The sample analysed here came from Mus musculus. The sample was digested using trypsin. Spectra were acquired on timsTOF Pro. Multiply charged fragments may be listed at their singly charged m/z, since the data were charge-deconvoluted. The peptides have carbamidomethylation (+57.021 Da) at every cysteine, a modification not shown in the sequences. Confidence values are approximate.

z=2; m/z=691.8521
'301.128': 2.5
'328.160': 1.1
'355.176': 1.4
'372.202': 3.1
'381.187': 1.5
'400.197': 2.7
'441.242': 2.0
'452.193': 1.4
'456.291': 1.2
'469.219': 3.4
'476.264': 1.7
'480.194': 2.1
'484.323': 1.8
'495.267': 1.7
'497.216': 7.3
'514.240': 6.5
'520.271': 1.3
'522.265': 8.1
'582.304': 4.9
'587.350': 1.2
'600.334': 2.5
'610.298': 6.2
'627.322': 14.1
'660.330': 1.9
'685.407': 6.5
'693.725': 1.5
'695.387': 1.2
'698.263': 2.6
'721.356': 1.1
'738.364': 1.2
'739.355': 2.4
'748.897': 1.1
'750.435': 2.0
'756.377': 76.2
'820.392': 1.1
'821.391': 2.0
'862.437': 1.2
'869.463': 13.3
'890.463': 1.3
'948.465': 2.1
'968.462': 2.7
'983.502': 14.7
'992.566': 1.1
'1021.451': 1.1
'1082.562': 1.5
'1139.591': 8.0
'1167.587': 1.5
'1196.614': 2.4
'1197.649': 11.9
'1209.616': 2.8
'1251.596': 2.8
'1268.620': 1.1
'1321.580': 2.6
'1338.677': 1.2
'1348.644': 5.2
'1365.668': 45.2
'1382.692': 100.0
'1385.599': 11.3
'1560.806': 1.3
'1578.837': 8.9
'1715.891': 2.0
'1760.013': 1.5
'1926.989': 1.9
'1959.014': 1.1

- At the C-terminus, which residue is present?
  Arginine, written R.

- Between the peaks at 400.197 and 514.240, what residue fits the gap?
  A difference of 114.043 is observed; it matches asparagine (N), residue mass 114.043.

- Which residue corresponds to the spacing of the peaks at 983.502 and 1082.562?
  The peaks are 99.060 apart, matching valine (V) with residue mass 99.068.

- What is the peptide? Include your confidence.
  WGGVNIPHSPYR [0.99]

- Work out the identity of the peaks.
  522.265 → y4+
756.377 → y6+
869.463 → y7+
983.502 → y8+
1082.562 → y9+
1139.591 → y10+
1196.614 → y11+
301.128 → b3+
400.197 → b4+
514.240 → b5+
627.322 → b6+
948.465 → b9+
738.364 → y6-H2O+
739.355 → y6-NH3+
497.216 → b5-NH3+
610.298 → b6-NH3+
372.202 → a4+
1382.692 → prec+
328.160 → internal GGVN